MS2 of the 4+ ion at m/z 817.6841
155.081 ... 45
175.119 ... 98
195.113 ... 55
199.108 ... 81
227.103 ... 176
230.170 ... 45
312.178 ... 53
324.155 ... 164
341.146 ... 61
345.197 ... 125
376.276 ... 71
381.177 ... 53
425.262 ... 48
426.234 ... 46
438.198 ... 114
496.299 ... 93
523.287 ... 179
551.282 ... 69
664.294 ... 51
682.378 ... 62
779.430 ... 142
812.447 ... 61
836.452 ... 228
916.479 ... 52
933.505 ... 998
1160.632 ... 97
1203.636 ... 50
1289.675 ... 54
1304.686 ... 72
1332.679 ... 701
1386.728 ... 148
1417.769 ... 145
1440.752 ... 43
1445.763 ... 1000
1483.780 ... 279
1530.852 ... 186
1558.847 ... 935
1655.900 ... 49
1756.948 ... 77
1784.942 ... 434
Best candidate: [TMT6plex]-DPVRDFPFELIPEPPEGGLPGPWALHR (0.99)
Modifications: a TMT 6/10/11-plex tag on the N-terminus | Chemical formula: C151[13C]4H228N37[15N]O40 | Theoretical neutral mass: 3266.7080 Da | Error: -0.2 ppm | Explained intensity: 95% | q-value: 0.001 | Protein match: N-terminal kinase-like protein (SCYL1, Q96KG9) | Residues: 7-33 | Observed mass: 3266.707 Da
Peaks accounted for:
mz,ion
175.119,y1
312.178,y2
425.262,y3
496.299,y4
682.378,y5
779.430,y6
836.452,y7
933.505,y8
1160.632,y11
1289.675,y12
1386.728,y13
1483.780,y14
345.197,b1
812.447,b5
1203.636,b8
1332.679,b9
1445.763,b10
1558.847,b11
1655.900,b12
1784.942,b13
916.479,y8-NH3
1304.686,a9
1417.769,a10
1530.852,a11
1756.948,a13
155.081,int. PG
195.113,int. PP
199.108,int. PE-CO
227.103,int. PE
324.155,int. PEP
341.146,int. PEGG
381.177,int. PPEG
438.198,int. PPEGG
551.282,int. PPEGGL
230.170,tag ion

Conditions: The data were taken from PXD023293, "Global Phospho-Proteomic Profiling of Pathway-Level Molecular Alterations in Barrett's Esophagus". The specimen is from Homo sapiens. Recorded for this sample: material: esophageal biopsy; multiplexed: Barrett's esophagus, paired adjacent normal and non-Barrett's control biopsies. Peptides were generated by digestion with trypsin. Analysis was carried out on Q Exactive HF-X. Peaks come from MaxQuant's processed lists, in which most multiply charged fragments are given as 1+.